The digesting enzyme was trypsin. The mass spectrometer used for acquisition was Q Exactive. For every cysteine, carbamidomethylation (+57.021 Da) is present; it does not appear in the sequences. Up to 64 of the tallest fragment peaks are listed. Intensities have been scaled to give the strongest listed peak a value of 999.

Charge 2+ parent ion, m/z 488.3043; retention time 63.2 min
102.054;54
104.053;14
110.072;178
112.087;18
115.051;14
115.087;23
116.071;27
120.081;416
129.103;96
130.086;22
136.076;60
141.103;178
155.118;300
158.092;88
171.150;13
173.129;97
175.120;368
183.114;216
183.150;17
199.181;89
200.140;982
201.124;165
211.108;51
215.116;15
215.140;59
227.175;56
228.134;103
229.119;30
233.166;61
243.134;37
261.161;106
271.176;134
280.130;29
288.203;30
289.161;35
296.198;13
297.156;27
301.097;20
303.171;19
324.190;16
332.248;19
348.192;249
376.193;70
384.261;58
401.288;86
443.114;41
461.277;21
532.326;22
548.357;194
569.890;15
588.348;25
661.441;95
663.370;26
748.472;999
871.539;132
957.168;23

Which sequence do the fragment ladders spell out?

The 2+ precursor at m/z 488.3043 corresponds to a neutral mass of 974.594 Da.

Take water plus a proton (19.018) as the start and read the y series from the C-terminus:
y1 175.120: +156.102 = R
y2 288.203: +113.083 = L/I
y3 401.288: +113.085 = L/I
y4 548.357: +147.069 = F
y5 661.441: +113.084 = L/I
y6 748.472: +87.031 = S
MH+ minus the last y ion: 227.13 = a gap (could be A + R, or L/I + N, or Q + V, in either order)

Sequence with mass gaps: <gap 227.13>SLFLLR. L is written for L/I.

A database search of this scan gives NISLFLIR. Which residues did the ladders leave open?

- NI: calculated 227.127, observed 227.13
Its calculated mass is 974.591 Da, and the precursor gives 974.594.

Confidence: near certain
Identified fragments: imm(R-NH3) 112.087; imm(F) 120.081; y1-NH3+ 158.092; IS-CO internal 173.129; y1+ 175.120; IS-H2O internal 183.114; LI-CO internal 199.181; a2+ 200.140; IS internal 201.124; b2-NH3+ 211.108; LI internal 227.175; b2+ 228.134; LF-CO internal 233.166; LF internal 261.161; y2-NH3+ 271.176; y2+ 288.203; b3-H2O+ 297.156; SLF internal 348.192; y3-NH3+ 384.261; y3+ 401.288; ISLF internal 461.277; y4+ 548.357; y5+ 661.441; y6+ 748.472